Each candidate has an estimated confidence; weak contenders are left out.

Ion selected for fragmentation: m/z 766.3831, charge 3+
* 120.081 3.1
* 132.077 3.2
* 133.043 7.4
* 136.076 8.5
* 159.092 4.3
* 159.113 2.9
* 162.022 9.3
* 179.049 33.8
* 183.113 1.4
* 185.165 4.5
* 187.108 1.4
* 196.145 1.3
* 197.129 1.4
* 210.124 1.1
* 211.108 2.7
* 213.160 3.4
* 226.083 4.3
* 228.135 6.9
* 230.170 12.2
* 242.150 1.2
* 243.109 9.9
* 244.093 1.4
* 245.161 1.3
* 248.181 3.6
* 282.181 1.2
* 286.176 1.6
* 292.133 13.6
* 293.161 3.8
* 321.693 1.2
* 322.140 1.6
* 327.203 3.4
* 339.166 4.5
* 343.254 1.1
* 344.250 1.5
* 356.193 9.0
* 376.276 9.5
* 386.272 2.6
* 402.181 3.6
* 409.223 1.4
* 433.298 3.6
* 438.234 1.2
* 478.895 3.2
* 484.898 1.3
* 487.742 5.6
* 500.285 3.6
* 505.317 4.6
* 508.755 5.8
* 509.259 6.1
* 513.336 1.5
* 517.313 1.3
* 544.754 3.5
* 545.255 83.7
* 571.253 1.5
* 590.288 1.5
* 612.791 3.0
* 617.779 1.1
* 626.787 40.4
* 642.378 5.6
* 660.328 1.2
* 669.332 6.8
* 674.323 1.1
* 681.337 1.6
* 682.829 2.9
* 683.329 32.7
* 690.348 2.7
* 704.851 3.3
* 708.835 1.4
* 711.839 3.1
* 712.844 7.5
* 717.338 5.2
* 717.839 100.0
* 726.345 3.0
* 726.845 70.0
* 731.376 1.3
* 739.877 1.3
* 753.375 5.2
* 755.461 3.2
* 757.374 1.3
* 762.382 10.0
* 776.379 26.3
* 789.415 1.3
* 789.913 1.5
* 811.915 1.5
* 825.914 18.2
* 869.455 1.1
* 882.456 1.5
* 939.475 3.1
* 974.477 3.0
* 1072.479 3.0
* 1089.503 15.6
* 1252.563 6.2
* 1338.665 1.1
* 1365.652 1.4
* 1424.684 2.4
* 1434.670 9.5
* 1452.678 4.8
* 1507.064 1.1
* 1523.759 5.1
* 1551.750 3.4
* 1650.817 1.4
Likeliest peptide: (tmt)-RMPC(cam)AEDYLSVVLNQLC(cam), probability 0.98
Error: +2.5 ppm; Intensity explained: 77%; Bonds covered: 13 of 16; Source protein: Albumin (ALB, P02768); Protein positions: 469-485; Protein's organism: Homo sapiens; Observed mass: 2296.127 Da
Fragment assignments: imm C(cam) = 133.043, imm Y = 136.076, internal SV-CO = 159.113, y1+ = 179.049, internal VL-CO = 185.165, internal SV = 187.108, internal VL = 213.160, internal LN = 228.135, cleaved tag = 230.170, internal QL = 242.150, internal NQ = 243.109, internal SVV = 286.176, y2+ = 292.133, internal VLN = 327.203, internal LNQ = 356.193, b1+ = 386.272, y3-H2O+ = 402.181, b6++ = 487.742, b2-NH3+ = 500.285, b2+ = 517.313, b7++ = 545.255, b8-H2O++ = 617.779, b8++ = 626.787, b9-H2O++ = 674.323, b9++ = 683.329, b10-H2O++ = 717.839, b10++ = 726.845, b4-NH3+ = 757.374, b11++ = 776.379, b12++ = 825.914, b13++ = 882.456, b14++ = 939.475, b6+ = 974.477, b7-NH3+ = 1072.479, b7+ = 1089.503, b8+ = 1252.563, b9+ = 1365.652, a10+ = 1424.684, b10-H2O+ = 1434.670, b10+ = 1452.678, a11+ = 1523.759, b11+ = 1551.750, b12+ = 1650.817

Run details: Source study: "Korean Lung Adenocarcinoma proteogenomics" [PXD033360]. Species: Homo sapiens. Experimental condition: material: lung tissue; clinical group: never-smoker lung adenocarcinoma without EGFR or ALK alteration; extract: tryptic peptides, high-pH reversed-phase fraction, global proteome; fraction: 11. Protease used: trypsin. Fragmentation was carried out by HCD, with Q Exactive as the instrument.